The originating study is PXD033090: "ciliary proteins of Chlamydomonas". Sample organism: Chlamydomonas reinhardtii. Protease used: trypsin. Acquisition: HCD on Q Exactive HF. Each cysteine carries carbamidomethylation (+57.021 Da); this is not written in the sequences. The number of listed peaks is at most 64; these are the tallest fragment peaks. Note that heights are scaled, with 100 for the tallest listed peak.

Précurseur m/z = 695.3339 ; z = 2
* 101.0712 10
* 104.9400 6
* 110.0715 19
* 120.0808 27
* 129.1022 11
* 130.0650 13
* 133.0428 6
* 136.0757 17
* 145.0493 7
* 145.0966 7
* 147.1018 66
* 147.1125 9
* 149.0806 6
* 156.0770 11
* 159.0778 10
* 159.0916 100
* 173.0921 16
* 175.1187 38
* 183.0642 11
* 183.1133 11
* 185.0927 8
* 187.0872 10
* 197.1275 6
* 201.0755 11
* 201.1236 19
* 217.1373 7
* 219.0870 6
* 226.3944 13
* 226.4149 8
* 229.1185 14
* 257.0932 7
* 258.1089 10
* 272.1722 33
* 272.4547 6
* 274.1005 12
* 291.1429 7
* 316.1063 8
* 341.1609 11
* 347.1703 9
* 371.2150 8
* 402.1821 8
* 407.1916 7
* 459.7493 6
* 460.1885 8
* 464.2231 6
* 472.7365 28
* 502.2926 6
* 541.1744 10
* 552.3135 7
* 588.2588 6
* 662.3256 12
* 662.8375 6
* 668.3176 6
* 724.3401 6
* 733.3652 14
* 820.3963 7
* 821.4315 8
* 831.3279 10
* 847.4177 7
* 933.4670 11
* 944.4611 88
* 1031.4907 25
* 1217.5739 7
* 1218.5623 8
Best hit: ATWSPNACVVER (very strong)
Formula: C59H92N18O19S
Theoretical neutral mass: 1388.6507 Da
Mass error: +1.8 ppm
Share of listed intensity explained: 40%
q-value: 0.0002
Source protein: Uncharacterized protein (CHLRE_03g199871v5, A0A2K3DZJ7)
Species: Chlamydomonas reinhardtii
Peak assignments: 133.04: imm. C(cam); 145.10: a2; 159.09: imm. W; 173.09: b2; 175.12: y1; 341.16: b3-H2O; 464.22: y8-NH3++; 472.74: y8++; 502.29: y4; 662.33: y5; 733.37: y6; 847.42: y7; 944.46: y8; 1031.49: y9; 1217.57: y10